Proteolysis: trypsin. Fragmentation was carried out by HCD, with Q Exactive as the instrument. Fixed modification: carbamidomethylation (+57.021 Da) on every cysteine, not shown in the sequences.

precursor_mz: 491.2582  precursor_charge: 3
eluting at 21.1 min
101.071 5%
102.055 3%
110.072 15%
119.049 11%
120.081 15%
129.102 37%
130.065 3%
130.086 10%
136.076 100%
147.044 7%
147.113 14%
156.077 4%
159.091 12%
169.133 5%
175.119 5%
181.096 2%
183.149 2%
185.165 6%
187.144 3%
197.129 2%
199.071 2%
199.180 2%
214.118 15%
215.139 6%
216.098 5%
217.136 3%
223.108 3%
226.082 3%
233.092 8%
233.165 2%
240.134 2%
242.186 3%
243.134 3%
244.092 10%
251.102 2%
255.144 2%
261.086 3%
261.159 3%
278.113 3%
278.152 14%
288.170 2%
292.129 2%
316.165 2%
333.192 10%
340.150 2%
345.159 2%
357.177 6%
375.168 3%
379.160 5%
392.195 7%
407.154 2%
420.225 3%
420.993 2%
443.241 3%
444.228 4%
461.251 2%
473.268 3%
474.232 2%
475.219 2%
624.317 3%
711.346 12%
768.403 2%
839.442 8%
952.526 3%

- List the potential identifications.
  YNELLKSYQWK (prob. 0.99)

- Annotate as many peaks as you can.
  101.071: imm(Q), 102.055: imm(E), 129.102: y1-H2O, 130.086: y1-NH3, 136.076: imm(Y), 147.113: y1, 159.091: imm(W), 215.139: EL-CO internal, 216.098: NE-CO internal, 223.108: SY-CO internal, 226.082: NE-H2O internal, 233.092: SY-H2O internal, 242.186: LK internal, 243.134: EL internal, 244.092: NE internal, 251.102: SY internal, 261.086: b2-NH3, 278.113: b2, 292.129: YQ internal, 316.165: y2-NH3, 333.192: y2, 357.177: NEL internal, 379.160: a3, 407.154: b3, 420.225: y6 2+, 443.241: y3-H2O, 444.228: y3-NH3, 461.251: y3, 624.317: y4, 711.346: y5, 839.442: y6, 952.526: y7

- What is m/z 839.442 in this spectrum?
  The signal at m/z 839.442 is annotated y6: the last 6 residues (KSYQWK), charge 1+.